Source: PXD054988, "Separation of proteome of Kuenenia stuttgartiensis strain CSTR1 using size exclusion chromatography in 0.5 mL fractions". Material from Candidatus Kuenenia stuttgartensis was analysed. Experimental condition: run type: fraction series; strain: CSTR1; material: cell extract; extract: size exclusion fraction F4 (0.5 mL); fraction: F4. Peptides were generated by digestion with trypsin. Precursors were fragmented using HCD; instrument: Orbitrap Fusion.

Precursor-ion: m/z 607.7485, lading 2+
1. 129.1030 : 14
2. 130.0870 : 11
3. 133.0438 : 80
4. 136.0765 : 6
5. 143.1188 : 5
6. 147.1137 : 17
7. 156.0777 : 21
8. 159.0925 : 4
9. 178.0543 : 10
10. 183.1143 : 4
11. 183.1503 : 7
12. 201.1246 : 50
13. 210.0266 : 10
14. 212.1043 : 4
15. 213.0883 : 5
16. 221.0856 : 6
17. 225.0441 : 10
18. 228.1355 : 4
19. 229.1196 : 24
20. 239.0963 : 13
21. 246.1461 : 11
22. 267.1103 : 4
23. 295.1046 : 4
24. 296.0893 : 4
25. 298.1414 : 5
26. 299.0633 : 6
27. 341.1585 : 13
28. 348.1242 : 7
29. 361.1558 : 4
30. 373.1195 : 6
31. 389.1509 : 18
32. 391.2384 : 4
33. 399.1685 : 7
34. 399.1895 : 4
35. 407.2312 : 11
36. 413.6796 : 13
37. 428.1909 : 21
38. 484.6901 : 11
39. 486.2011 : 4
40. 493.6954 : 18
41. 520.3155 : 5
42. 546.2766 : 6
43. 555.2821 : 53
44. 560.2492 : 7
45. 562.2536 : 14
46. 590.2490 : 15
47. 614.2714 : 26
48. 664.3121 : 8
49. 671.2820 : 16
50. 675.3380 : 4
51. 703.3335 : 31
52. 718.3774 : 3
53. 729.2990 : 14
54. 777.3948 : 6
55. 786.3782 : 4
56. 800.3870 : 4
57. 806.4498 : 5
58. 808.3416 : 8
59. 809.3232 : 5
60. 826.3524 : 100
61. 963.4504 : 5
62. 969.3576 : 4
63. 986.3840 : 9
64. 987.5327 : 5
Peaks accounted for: 133.0438 is Imm-C(cam); 156.0777 is y1; 159.0925 is Imm-W; 201.1246 is a2; 213.0883 is int(PD); 229.1196 is b2; 267.1103 is y2-NH3; 341.1585 is y3; 361.1558 is a3; 373.1195 is int(C[Carbamidomethyl]PD); 389.1509 is b3; 399.1685 is int(PDW); 413.6796 is y7++; 428.1909 is y4; 484.6901 is y8-H2O++; 486.2011 is b4; 493.6954 is y8++; 614.2714 is y5; 671.2820 is int(PDWSGQ); 729.2990 is y6; 808.3416 is y7-H2O; 809.3232 is y7-NH3; 826.3524 is y7; 969.3576 is y8-NH3; 986.3840 is y8
Candidate sequences: {"DLC[Carbamidomethyl]PDWSGQH": "near certain"}
Mods: carbamidomethylation on C3
Chemical formula: C51H71N15O18S
Theoretical neutral mass: 1213.4822 Da
Error: +0.2 ppm
Explained intensity: 58%